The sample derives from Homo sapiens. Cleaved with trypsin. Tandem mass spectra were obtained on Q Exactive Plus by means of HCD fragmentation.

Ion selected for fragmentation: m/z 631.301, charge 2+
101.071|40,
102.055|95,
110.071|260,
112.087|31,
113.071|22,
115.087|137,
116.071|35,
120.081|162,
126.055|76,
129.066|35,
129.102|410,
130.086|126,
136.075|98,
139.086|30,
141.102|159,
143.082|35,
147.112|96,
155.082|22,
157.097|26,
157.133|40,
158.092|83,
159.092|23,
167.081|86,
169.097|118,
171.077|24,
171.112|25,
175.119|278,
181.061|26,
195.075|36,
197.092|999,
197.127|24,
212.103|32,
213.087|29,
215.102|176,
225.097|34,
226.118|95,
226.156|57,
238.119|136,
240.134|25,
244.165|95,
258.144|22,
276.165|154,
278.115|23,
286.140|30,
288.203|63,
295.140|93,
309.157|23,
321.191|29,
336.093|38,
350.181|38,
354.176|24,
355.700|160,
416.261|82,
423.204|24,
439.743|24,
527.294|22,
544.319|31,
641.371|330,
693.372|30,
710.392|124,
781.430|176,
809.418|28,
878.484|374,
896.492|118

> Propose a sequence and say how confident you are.
(ac)-TAAPAS(ph)PQQIR
Probability: 0.99
Alternatives: none found

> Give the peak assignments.
101.071: immonium Q; 112.087: immonium R-NH3; 115.087: int. AA-CO; 116.071: a1; 141.102: int. AP-CO; 143.082: int. AA; 158.092: y1-NH3; 169.097: int. AP; 175.119: y1; 197.092: b2-H2O; 215.102: b2; 226.118: int. PQ; 240.134: int. AAP; 258.144: a3; 286.140: b3; 288.203: y2; 321.191: y5^2+; 336.093: int. PAS(ph); 354.176: int. PQQ; 355.700: y6-H3PO4^2+; 416.261: y3; 439.743: y8-H3PO4^2+; 527.294: y4-NH3; 544.319: y4; 641.371: y5; 710.392: y6-H3PO4; 781.430: y7-H3PO4; 878.484: y8-H3PO4

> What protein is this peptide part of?
Mediator of RNA polymerase II transcription subunit 26 (MED26, O95402), residues 2 to 12.

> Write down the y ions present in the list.
y1, y2, y3, y4 and y5.